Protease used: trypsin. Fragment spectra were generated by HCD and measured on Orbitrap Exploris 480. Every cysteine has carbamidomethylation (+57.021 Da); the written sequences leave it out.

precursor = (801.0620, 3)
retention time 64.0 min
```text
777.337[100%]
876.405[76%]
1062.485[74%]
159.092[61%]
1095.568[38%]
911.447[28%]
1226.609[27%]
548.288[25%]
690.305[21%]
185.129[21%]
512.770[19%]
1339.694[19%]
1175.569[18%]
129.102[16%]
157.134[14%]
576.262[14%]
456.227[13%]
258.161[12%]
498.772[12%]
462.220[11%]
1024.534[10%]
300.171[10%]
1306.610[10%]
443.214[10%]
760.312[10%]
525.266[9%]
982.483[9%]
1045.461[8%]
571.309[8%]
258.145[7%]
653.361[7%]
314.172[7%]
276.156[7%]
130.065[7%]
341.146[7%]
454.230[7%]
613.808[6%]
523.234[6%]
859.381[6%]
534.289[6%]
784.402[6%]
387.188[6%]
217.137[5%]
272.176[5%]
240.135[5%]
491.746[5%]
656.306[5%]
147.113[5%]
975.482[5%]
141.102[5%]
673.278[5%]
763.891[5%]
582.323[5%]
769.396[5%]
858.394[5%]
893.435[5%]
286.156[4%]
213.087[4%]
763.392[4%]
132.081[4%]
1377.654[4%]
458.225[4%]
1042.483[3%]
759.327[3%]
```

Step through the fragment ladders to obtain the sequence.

Since the precursor at m/z 801.0620 has charge 3+, its neutral mass is 2400.164 Da.

y ions: C-terminus first, starting mass water plus a proton (19.018):
y1 147.113: +128.095 = K
y2 276.156: +129.043 = E
y 462.220: +186.064 = a gap, perhaps W, or A + D, or E + G
y 576.262: +114.042 = N
y 690.305: +114.043 = N
y 777.337: +87.032 = S
y 876.405: +99.068 = V
y 1062.485: +186.080 = W
y 1175.569: +113.084 = L/I
y 1306.610: +131.041 = M
y 1377.654: +71.044 = A
Delta mass, final y ion to intact peptide (MH+): 1023.52 = a gap that this step does not resolve

b series from the N-terminal end, starting value H+ (1.007):
b2 185.129: +184.122 = a gap, perhaps A + L/I
b3 314.172: +129.043 = E
b4 443.214: +129.042 = E
b5 571.309: +128.095 = K
b 911.447: +340.138 = a gap that this step does not resolve
b 1024.534: +113.087 = L/I
b 1095.568: +71.034 = A
b 1226.609: +131.041 = M
b 1339.694: +113.085 = L/I

Partial sequence: <gap 184.122>EEK<gap 340.138>LAMLWVSNN<gap 186.064>EK. Mass does not tell L from I, so L stands for either.

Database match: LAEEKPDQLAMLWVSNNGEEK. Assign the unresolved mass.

The gap of 184.122 is LA, calculated 184.121.
The gap of 340.138 is PDQ, calculated 340.138.
The gap of 186.064 is GE, calculated 186.064.
Calculated mass 2400.163 Da; observed 2400.164 Da.

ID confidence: 0.99
Fragment ions:
129.102 → y1-H2O
147.113 → y1
157.134 → a2
159.092 → imm. W
185.129 → b2
213.087 → PD internal
258.145 → y2-H2O
272.176 → LW-CO internal
276.156 → y2
286.156 → b5++
300.171 → LW internal
314.172 → b3
341.146 → PDQ internal
387.188 → y3-H2O
443.214 → b4
454.230 → PDQL internal
456.227 → b8++
458.225 → AEEK internal
462.220 → y4
512.770 → b9++
523.234 → y9-NH3++
525.266 → PDQLA internal
548.288 → b10++
571.309 → b5
576.262 → y5
613.808 → b11++
656.306 → PDQLAM internal
673.278 → y6-NH3
690.305 → y6
759.327 → y7-H2O
760.312 → y7-NH3
763.392 → b13++
763.891 → b13++ isotope
777.337 → y7
858.394 → y8-H2O
859.381 → y8-NH3
876.405 → y8
893.435 → b8-H2O
911.447 → b8
1024.534 → b9
1045.461 → y9-NH3
1062.485 → y9
1095.568 → b10
1175.569 → y10
1226.609 → b11
1306.610 → y11
1339.694 → b12
1377.654 → y12